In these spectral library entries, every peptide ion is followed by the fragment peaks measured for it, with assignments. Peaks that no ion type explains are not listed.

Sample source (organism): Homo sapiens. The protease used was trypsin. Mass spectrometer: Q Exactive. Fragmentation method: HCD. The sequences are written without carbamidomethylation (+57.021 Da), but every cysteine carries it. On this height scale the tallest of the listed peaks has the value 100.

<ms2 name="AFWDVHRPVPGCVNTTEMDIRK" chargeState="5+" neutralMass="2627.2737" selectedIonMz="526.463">
<data>
<Peak moz="1108.565" ab="15" ann="b9"/>
<Peak moz="892.454" ab="33" ann="y7"/>
<Peak moz="791.406" ab="43" ann="y6"/>
<Peak moz="761.366" ab="9" ann="b13++"/>
<Peak moz="711.837" ab="28" ann="b12++"/>
<Peak moz="662.367" ab="39" ann="y5"/>
<Peak moz="631.824" ab="28" ann="b11++"/>
<Peak moz="554.783" ab="21" ann="b9++"/>
<Peak moz="554.276" ab="19" ann="y9++"/>
<Peak moz="545.764" ab="17" ann="y9-NH3++"/>
<Peak moz="545.272" ab="11" ann="y9-H2O++"/>
<Peak moz="531.324" ab="26" ann="y4"/>
<Peak moz="497.254" ab="18" ann="y8++"/>
<Peak moz="446.731" ab="15" ann="y7++"/>
<Peak moz="416.298" ab="52" ann="y3"/>
<Peak moz="387.202" ab="9" ann="y6-H2O++"/>
<Peak moz="331.686" ab="10" ann="y5++"/>
<Peak moz="315.111" ab="10" ann="int PGC"/>
<Peak moz="303.213" ab="8" ann="y2"/>
<Peak moz="302.113" ab="11" ann="int WD"/>
<Peak moz="219.113" ab="15" ann="b2"/>
<Peak moz="216.098" ab="8" ann="int NT"/>
<Peak moz="208.653" ab="10" ann="y3++"/>
<Peak moz="203.103" ab="11" ann="int TT"/>
<Peak moz="191.118" ab="68" ann="a2"/>
<Peak moz="185.092" ab="9" ann="int TT-H2O"/>
<Peak moz="159.091" ab="38" ann="imm W"/>
<Peak moz="147.113" ab="11" ann="y1"/>
<Peak moz="133.043" ab="25" ann="imm C(cam)"/>
<Peak moz="130.086" ab="10" ann="y1-NH3"/>
<Peak moz="129.102" ab="21" ann="y1-H2O"/>
<Peak moz="120.081" ab="100" ann="imm F"/>
<Peak moz="110.071" ab="16" ann="imm H"/>
<Peak moz="104.053" ab="9" ann="imm M"/>
<Peak moz="102.055" ab="10" ann="imm E"/>
</data>
</ms2>
Reliability: 0.99

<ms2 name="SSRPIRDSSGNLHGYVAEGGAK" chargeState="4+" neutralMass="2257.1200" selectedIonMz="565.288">
<data>
<Peak moz="863.936" ab="5" ann="b16++"/>
<Peak moz="851.424" ab="74" ann="y9"/>
<Peak moz="814.399" ab="8" ann="b15++"/>
<Peak moz="794.403" ab="17" ann="y8"/>
<Peak moz="732.867" ab="11" ann="b14++"/>
<Peak moz="704.357" ab="12" ann="b13++"/>
<Peak moz="681.333" ab="11" ann="b20+++ isotope"/>
<Peak moz="680.998" ab="8" ann="b20+++"/>
<Peak moz="661.992" ab="9" ann="b19+++"/>
<Peak moz="643.321" ab="12" ann="y19+++"/>
<Peak moz="642.984" ab="8" ann="b18+++"/>
<Peak moz="635.828" ab="100" ann="b12++"/>
<Peak moz="631.340" ab="25" ann="y7"/>
<Peak moz="599.971" ab="15" ann="b17+++"/>
<Peak moz="579.286" ab="69" ann="b11++"/>
<Peak moz="576.291" ab="20" ann="b16+++"/>
<Peak moz="561.285" ab="9" ann="prec-NH3++++ isotope"/>
<Peak moz="561.033" ab="12" ann="prec-NH3++++"/>
<Peak moz="560.786" ab="5" ann="prec-H2O++++"/>
<Peak moz="543.269" ab="31" ann="b15+++"/>
<Peak moz="532.273" ab="28" ann="y6"/>
<Peak moz="522.262" ab="8" ann="b10++"/>
<Peak moz="494.741" ab="19" ann="y10++"/>
<Peak moz="488.914" ab="59" ann="b14+++"/>
<Peak moz="469.908" ab="21" ann="b13+++"/>
<Peak moz="461.237" ab="11" ann="y5"/>
<Peak moz="406.722" ab="7" ann="b7++"/>
<Peak moz="332.193" ab="22" ann="y4"/>
<Peak moz="331.172" ab="4" ann="b3"/>
<Peak moz="275.171" ab="5" ann="y3"/>
<Peak moz="218.150" ab="6" ann="y2"/>
<Peak moz="195.088" ab="4" ann="int HG"/>
<Peak moz="147.113" ab="21" ann="y1"/>
<Peak moz="136.076" ab="7" ann="imm Y"/>
<Peak moz="130.086" ab="18" ann="y1-NH3"/>
<Peak moz="129.102" ab="29" ann="y1-H2O"/>
<Peak moz="110.071" ab="100" ann="imm H"/>
<Peak moz="102.055" ab="4" ann="imm E"/>
</data>
</ms2>
Reliability: 0.99

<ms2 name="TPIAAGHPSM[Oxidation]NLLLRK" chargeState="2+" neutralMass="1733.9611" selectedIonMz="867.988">
<data>
<Peak moz="1472.875" ab="6" ann="y14-CH4SO"/>
<Peak moz="1423.782" ab="9" ann="y13"/>
<Peak moz="1359.783" ab="13" ann="y13-CH4SO"/>
<Peak moz="1352.744" ab="11" ann="y12"/>
<Peak moz="1288.748" ab="16" ann="y12-CH4SO"/>
<Peak moz="1281.707" ab="21" ann="y11"/>
<Peak moz="1224.684" ab="10" ann="y10"/>
<Peak moz="1217.711" ab="21" ann="y11-CH4SO"/>
<Peak moz="1160.688" ab="12" ann="y10-CH4SO"/>
<Peak moz="1087.627" ab="74" ann="y9"/>
<Peak moz="1023.629" ab="85" ann="y9-CH4SO"/>
<Peak moz="859.481" ab="21" ann="prec-NH3++"/>
<Peak moz="858.981" ab="12" ann="prec-H2O++"/>
<Peak moz="835.987" ab="100" ann="prec-CH4SO++"/>
<Peak moz="817.962" ab="13" ann="y15++ isotope"/>
<Peak moz="817.462" ab="8" ann="y15++"/>
<Peak moz="795.434" ab="6" ann="b15++ isotope"/>
<Peak moz="794.932" ab="6" ann="b15++"/>
<Peak moz="785.464" ab="9" ann="y15-CH4SO++"/>
<Peak moz="768.937" ab="5" ann="y14++"/>
<Peak moz="736.936" ab="5" ann="y14-CH4SO++"/>
<Peak moz="712.393" ab="15" ann="y13++"/>
<Peak moz="680.395" ab="11" ann="y13-CH4SO++"/>
<Peak moz="676.875" ab="7" ann="y12++"/>
<Peak moz="648.345" ab="36" ann="b7"/>
<Peak moz="644.879" ab="6" ann="y12-CH4SO++"/>
<Peak moz="630.335" ab="23" ann="b7-H2O"/>
<Peak moz="620.351" ab="39" ann="a7"/>
<Peak moz="612.846" ab="6" ann="y10++"/>
<Peak moz="547.299" ab="6" ann="int PIAAGH"/>
<Peak moz="511.287" ab="12" ann="b6"/>
<Peak moz="493.276" ab="12" ann="b6-H2O"/>
<Peak moz="454.266" ab="13" ann="b5"/>
<Peak moz="436.254" ab="8" ann="b5-H2O"/>
<Peak moz="416.297" ab="5" ann="y3"/>
<Peak moz="383.228" ab="23" ann="b4"/>
<Peak moz="353.217" ab="6" ann="int PIAA"/>
<Peak moz="312.192" ab="16" ann="b3"/>
<Peak moz="303.213" ab="6" ann="y2"/>
<Peak moz="294.181" ab="9" ann="b3-H2O"/>
<Peak moz="282.181" ab="8" ann="int PIA"/>
<Peak moz="211.144" ab="6" ann="int PI"/>
<Peak moz="199.108" ab="12" ann="b2"/>
<Peak moz="183.149" ab="7" ann="int PI-CO"/>
<Peak moz="171.113" ab="10" ann="a2"/>
<Peak moz="110.071" ab="8" ann="imm H"/>
</data>
</ms2>
Reliability: 0.99